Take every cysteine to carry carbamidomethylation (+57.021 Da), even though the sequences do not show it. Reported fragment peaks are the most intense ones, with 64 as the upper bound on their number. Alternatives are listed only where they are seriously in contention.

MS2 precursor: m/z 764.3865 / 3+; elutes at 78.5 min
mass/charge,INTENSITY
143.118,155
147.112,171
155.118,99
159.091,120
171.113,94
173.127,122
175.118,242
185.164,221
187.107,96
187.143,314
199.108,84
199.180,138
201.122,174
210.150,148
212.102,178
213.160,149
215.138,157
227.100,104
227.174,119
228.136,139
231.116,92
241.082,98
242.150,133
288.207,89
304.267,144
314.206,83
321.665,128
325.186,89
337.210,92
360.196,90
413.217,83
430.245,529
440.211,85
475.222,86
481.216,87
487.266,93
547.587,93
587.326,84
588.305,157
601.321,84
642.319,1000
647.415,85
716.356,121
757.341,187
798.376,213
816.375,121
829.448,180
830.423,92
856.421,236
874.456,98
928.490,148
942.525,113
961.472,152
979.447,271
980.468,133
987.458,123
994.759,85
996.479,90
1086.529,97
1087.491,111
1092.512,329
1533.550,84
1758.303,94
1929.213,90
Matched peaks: [(175.12, "y1"), (228.14, "int GAV"), (321.67, "y6++"), (325.19, "int PGAV"), (413.22, "y4-NH3"), (430.25, "y4"), (440.21, "int PGAVD"), (642.32, "y6"), (757.34, "y7"), (798.38, "b9-H2O"), (816.38, "b9"), (856.42, "y8"), (979.45, "b10"), (987.46, "y9"), (1086.53, "y10")]
Peptide: FPGAVDGATYILVMVDPDAPSR - 90%
PTMs: none
Molecular formula: C103H159N25O32S
Precursor mass error: +3.2 ppm
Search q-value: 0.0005
From protein: Phosphatidylethanolamine-binding protein 4 (PEBP4, Q96S96)
Order not fixed by the main ion series: F1-T9, P17-D18, A19-S21

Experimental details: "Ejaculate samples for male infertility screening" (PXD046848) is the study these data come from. The sample was sourced from Homo sapiens. The study compares the proteome of whole ejaculate with the proteomes of seminal plasma and spermatozoa separated from the same ejaculate. The aim is to judge whether ejaculate can serve as a simple specimen for protein markers of male fertility. Semen came from three healthy normozoospermic fertile donors; each fraction was measured by label-free shotgun proteomics with technical replicate injections. Conditions of this sample: material: seminal plasma; clinical group: healthy normozoospermic fertile. Enzyme: trypsin. Note that the instrument was Q Exactive HF.